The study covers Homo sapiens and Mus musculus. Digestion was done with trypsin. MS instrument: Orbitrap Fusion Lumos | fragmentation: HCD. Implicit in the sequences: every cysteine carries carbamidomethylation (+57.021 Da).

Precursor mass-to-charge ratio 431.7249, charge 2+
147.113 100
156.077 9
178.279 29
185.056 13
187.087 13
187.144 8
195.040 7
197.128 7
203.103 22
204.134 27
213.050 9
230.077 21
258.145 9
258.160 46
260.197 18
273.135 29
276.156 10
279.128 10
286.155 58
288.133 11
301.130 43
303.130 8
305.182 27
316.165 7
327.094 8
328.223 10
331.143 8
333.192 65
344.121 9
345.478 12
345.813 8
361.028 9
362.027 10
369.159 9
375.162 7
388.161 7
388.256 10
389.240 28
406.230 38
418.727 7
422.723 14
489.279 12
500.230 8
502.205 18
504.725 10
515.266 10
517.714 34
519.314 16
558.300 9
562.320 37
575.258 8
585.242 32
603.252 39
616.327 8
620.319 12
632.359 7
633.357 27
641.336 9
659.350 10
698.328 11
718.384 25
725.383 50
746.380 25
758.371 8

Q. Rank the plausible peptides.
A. HYSNTLK
Estimated confidence: 99%

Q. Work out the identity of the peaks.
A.
- 147.11: y1
- 260.20: y2
- 273.14: a2
- 301.13: b2
- 303.13: int(SNT)
- 388.16: b3
- 422.72: p-H2O^2
- 502.21: b4
- 562.32: y5
- 575.26: a5
- 585.24: b5-H2O
- 603.25: b5
- 698.33: b6-H2O
- 725.38: y6
Probably mixed in: DNNLTTGK (2+, m/z 431.72): y2 204.13, b2 230.08, y3 305.18, b3 344.12, y4 406.23, y5 519.31, y6 633.36